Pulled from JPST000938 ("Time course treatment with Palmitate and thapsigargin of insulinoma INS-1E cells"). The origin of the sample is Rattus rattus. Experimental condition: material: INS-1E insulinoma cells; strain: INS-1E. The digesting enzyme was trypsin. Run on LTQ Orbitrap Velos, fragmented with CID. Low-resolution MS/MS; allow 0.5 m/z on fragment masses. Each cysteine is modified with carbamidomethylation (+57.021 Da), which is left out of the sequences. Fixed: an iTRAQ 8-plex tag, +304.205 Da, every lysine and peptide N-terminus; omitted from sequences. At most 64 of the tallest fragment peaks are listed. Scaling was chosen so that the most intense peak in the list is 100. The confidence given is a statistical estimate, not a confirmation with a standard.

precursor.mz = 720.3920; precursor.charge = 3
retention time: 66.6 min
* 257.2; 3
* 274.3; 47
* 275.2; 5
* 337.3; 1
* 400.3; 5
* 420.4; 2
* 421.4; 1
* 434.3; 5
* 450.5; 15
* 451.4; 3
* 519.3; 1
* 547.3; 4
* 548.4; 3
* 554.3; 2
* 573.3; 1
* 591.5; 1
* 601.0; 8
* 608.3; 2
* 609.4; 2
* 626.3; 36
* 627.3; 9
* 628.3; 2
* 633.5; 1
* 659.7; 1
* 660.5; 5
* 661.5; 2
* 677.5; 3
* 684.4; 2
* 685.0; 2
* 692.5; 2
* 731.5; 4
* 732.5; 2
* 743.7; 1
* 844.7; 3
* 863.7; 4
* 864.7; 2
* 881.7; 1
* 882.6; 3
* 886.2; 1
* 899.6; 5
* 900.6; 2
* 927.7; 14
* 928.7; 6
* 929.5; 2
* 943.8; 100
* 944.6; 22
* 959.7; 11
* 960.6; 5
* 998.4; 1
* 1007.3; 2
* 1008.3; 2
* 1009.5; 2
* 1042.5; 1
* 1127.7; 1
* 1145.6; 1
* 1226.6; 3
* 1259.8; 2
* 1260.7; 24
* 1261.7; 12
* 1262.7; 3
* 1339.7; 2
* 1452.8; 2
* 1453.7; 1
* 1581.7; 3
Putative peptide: ELLALDSVDPEGRADVR 99%
Mods: only the fixed ones; Calculated mass: 2158.1537 Da; Precursor mass error: +0.2 ppm; Protein match: BAG family molecular chaperone regulator 3 (Bag3, A6IA08); Protein positions: 463-479
Identified fragments: b15++ (943.8), y2 (274.3), b9 (1260.7), y8++ (450.5), b9 M+1 (1261.7), b6 (959.7), y11++ (601.0), b3 (660.5), b1 (434.3), y8 (899.6), b6 M+1 (960.6), b4 (731.5), b2 (547.3), y16++ (863.7), y8-NH3 (882.6), b5 (844.7), y2-NH3 (257.2), y8 M+1 (900.6), b4 M+1 (732.5), b3 M+1 (661.5)